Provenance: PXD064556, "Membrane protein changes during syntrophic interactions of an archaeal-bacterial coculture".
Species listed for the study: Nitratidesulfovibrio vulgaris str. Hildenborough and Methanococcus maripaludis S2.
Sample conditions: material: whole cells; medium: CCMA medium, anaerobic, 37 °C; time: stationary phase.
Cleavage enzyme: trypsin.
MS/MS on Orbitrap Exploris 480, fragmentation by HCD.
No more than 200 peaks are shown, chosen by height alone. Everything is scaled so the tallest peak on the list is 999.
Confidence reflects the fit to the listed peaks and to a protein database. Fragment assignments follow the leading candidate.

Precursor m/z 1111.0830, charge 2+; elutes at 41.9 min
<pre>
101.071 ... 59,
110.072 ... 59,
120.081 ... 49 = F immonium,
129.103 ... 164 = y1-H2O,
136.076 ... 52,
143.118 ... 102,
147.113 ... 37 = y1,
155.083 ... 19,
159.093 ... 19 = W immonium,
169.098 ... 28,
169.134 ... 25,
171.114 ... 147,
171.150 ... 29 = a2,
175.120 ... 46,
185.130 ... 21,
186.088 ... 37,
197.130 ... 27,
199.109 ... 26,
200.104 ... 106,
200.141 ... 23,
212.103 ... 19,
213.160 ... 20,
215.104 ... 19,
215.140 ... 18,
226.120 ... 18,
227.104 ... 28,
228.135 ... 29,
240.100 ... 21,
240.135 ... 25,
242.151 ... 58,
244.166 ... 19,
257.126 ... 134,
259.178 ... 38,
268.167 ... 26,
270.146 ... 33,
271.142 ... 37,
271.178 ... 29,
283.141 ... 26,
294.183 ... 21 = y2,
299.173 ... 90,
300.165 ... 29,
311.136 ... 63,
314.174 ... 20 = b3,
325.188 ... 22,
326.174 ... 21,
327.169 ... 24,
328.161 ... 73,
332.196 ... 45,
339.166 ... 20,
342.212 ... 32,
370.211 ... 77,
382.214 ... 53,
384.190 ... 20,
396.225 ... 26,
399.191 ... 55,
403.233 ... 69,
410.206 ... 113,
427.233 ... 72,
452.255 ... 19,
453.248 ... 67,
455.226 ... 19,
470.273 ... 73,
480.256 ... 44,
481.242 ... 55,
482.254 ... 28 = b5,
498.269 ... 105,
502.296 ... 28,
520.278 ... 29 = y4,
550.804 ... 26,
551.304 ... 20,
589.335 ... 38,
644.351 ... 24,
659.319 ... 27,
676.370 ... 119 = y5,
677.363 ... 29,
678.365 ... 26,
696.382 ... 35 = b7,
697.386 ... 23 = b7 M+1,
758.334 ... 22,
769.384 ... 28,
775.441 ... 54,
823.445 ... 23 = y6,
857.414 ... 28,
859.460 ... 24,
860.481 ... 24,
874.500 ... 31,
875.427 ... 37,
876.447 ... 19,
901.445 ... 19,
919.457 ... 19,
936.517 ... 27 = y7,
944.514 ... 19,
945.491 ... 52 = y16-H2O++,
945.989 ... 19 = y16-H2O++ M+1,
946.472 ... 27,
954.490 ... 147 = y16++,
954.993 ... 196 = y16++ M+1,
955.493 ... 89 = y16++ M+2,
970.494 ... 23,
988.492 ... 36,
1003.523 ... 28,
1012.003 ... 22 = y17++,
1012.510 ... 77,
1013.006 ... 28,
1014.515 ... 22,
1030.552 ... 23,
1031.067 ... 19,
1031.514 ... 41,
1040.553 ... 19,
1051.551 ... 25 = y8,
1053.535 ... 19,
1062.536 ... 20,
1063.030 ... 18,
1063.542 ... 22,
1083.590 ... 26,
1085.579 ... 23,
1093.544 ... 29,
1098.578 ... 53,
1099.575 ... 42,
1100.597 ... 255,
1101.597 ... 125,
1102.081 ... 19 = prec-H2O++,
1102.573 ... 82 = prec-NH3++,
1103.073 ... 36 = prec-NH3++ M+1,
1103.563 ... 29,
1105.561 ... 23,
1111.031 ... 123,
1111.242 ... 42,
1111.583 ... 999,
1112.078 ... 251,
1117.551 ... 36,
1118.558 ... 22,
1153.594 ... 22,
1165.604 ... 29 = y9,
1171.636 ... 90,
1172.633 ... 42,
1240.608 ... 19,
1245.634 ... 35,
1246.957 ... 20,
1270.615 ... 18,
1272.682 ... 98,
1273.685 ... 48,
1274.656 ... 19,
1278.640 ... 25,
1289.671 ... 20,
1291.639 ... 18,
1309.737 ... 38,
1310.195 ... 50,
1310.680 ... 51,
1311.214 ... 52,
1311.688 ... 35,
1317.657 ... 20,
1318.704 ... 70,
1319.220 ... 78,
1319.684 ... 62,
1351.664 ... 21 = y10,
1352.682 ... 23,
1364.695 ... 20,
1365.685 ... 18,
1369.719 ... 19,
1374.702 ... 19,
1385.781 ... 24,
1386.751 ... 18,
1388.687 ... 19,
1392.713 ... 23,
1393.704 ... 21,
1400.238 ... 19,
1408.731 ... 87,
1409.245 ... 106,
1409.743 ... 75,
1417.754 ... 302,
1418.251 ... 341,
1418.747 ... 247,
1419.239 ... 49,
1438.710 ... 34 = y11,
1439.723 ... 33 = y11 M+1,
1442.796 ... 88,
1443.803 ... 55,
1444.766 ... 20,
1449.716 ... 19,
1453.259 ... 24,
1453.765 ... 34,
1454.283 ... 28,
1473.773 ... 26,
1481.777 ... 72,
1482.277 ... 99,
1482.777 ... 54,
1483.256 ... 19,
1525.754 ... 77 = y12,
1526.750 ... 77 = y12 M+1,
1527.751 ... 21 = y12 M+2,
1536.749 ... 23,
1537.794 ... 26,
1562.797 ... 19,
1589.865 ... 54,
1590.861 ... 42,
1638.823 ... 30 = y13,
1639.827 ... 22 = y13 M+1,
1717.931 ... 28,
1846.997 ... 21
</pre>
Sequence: VVDPATISSWNDLFRPEFK
Chance of being right: 90%
Modifications: none
Error: +13.5 ppm
Intensity explained: 16%
Backbone bonds with an ion: 15 of 18
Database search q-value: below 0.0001